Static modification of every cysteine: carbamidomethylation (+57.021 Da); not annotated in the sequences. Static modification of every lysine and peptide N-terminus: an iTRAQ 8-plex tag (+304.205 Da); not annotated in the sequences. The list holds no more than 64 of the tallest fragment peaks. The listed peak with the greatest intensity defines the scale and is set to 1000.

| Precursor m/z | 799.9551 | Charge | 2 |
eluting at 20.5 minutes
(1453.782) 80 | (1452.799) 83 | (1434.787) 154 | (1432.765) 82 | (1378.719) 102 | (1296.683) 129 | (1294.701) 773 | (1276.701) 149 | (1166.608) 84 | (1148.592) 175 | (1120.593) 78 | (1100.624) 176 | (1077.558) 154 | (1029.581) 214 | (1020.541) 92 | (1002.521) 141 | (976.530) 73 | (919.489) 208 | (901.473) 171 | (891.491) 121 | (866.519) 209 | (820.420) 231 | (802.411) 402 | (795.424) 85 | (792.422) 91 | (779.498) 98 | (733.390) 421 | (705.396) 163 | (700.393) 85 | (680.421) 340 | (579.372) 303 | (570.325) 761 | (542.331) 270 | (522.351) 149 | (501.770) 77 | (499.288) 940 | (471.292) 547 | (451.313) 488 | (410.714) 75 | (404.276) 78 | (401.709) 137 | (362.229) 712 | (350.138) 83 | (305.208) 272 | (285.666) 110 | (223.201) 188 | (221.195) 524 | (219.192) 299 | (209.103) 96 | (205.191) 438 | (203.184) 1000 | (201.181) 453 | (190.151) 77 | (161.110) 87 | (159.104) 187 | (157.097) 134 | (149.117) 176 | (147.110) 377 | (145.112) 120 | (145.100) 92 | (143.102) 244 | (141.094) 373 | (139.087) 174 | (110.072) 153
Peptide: GHAYSVTGAK
Confidence: very high, 99%
Modified residues: only the fixed ones | Error: -5.1 ppm | Share of listed intensity explained: 54% | Cleavages seen: 9 of 9 | Precursor neutral mass: 1597.896 Da | Residues the ladder does not order: none
Fragment ions: b(2) 499.288, b(3) 570.325, b(1) 362.229, a(2) 471.292, y(1) 451.313, b(4) 733.390, b(5)-H2O 802.411, y(4) 680.421, y(3) 579.372, tag ion 305.208, a(3) 542.331, b(5) 820.420, y(7) 1029.581, y(6) 866.519, b(6) 919.489, y(8) 1100.624, b(9) 1148.592, b(6)-H2O 901.473, a(4) 705.396, b(8) 1077.558, immonium H 110.072, y(2) 522.351, b(7)-H2O 1002.521, b(5)-H2O++ 401.709, a(6) 891.491, y(5) 779.498, int(HA) 209.103, b(7) 1020.541, a(5) 792.422, a(9) 1120.593, b(7)-H2O++ 501.770, b(5)++ 410.714

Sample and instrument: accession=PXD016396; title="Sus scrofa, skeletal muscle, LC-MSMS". Sample origin: Sus scrofa domesticus. Sample details: run type: fraction series; strain: Duroc x Landrace x Large White crossbred; material: longissimus dorsi skeletal muscle; multiplexed diets: control (1.31% lysine), lysine deficiency (0.83% lysine), lysine rescue, pooled reference; fraction: 14. For digestion, trypsin was used. The spectra come from Orbitrap Fusion, and fragmentation was by HCD.